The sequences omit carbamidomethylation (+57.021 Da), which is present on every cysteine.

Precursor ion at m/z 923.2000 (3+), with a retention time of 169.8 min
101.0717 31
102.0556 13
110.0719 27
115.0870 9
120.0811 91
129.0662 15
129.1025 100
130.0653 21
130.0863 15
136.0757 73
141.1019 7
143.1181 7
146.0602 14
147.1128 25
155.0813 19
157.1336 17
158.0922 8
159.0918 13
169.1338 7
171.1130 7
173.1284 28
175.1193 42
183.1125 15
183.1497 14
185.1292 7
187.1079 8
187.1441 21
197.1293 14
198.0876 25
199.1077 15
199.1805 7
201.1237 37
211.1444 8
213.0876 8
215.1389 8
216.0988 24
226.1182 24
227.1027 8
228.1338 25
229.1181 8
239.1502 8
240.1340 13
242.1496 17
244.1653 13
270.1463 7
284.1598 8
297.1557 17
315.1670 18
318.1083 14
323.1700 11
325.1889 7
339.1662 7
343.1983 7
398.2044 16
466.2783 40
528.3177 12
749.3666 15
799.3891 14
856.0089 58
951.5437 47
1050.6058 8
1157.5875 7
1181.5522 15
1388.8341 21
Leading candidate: KN(+0.98)TVTLVQATPPQPIKVPQFIPPPR
Posterior probability: 60%
Other possibilities: KNTVTLVQ(+0.98)ATPPQPIKVPQFIPPPR (25%)
Protein's organism: Homo sapiens | Precursor neutral mass: 2766.578 Da
Labelled peaks for the first candidate:
175.1193	y1
466.2783	y4
951.5437	y8
1050.6058	y9
1388.8341	y12
856.0089	y15^2
158.0922	y1-17
226.1182	b2-18
227.1027	b2-17
270.1463	int ATP
323.1700	int PPQ
325.1889	int VPQ
398.2044	int QATP
101.0717	Imm-Q
120.0811	Imm-F

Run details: Taxon: Homo sapiens. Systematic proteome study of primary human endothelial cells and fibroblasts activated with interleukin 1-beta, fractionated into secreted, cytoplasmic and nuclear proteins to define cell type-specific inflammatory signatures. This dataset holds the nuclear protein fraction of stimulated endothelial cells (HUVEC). Sample conditions: strain: HUVEC (primary human umbilical vein endothelial cells); material: endothelial cells; treatment: interleukin 1-beta; extract: nuclear protein fraction; method: label-free DDA, Q Exactive. Fragmentation method: HCD.